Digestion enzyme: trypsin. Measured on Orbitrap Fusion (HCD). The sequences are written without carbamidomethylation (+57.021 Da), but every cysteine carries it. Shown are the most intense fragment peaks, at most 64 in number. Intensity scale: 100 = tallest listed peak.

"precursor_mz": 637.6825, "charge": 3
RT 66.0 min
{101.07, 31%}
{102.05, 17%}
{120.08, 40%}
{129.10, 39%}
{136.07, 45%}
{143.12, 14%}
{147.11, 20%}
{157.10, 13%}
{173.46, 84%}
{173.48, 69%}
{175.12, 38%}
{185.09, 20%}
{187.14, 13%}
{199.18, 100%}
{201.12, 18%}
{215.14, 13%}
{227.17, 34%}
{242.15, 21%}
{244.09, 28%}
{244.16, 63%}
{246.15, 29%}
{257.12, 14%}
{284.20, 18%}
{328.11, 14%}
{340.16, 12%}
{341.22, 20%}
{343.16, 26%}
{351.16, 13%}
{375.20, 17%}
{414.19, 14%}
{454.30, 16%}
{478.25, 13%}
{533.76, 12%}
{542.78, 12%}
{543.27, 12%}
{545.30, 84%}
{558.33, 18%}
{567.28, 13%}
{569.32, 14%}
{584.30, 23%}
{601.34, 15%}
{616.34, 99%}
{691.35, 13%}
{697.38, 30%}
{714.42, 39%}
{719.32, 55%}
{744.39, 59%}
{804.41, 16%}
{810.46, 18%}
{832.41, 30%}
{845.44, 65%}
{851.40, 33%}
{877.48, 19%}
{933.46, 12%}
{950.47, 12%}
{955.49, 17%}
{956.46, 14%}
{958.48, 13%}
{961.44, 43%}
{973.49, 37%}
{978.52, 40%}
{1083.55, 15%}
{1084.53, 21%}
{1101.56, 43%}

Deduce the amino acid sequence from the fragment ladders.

For the precursor at m/z 637.6825 in charge state 3+, the neutral mass is 1910.026 Da.

Series: y; read from: C-terminus; start: water plus a proton (19.018):
y1 175.12: +156.10 = R
y2 246.15: +71.03 = A
y ion 545.30: +299.15 = a gap that fits L/I + W (order open)
y ion 616.34: +71.04 = A
y ion 744.39: +128.05 = Q
y ion 845.44: +101.05 = T
y ion 973.49: +128.05 = Q
y ion 1101.56: +128.07 = Q
Last y ion to MH+: 809.47 = a stretch of undetermined residues

The b ions, taken from the N-terminus, build up from a proton (1.007):
b2 227.17: +226.16 = perhaps L/I + L/I
b3 284.20: +57.03 = G
b5 454.30: +170.10 = a gap that fits A + V, or G + L/I (order open)
b6 569.32: +115.02 = D
b7 697.38: +128.06 = Q

Joining the ladders at b 697.38 and y 1101.56: 113.10 = L/I

What the steps support is (226.16 Da)G(170.10 Da)DQLQQTQA(299.15 Da)AR; they leave the rest open. Leu and Ile weigh the same, so both are written L.

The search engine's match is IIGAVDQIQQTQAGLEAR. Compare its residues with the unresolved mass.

Gap 226.16 -> II (226.168)
Gap 170.10 -> AV (170.106)
Gap 299.15 -> GLE (299.148)
Whole peptide: calculated 1910.022 Da, measured 1910.026.

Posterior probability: 99%
Fragment annotation:
101.07	imm Q
102.05	imm E
175.12	y1
199.18	a2
227.17	b2
242.15	QI internal
244.09	DQ internal
246.15	y2
257.12	QQ internal
284.20	b3
341.22	IGAV internal
343.16	VDQ internal
414.19	AVDQ internal
454.30	b5
478.25	y9-H2O++
545.30	y5
569.32	b6
616.34	y6
697.38	b7
744.39	y7
845.44	y8
955.49	y9-H2O
956.46	y9-NH3
973.49	y9
1083.55	y10-H2O
1084.53	y10-NH3
1101.56	y10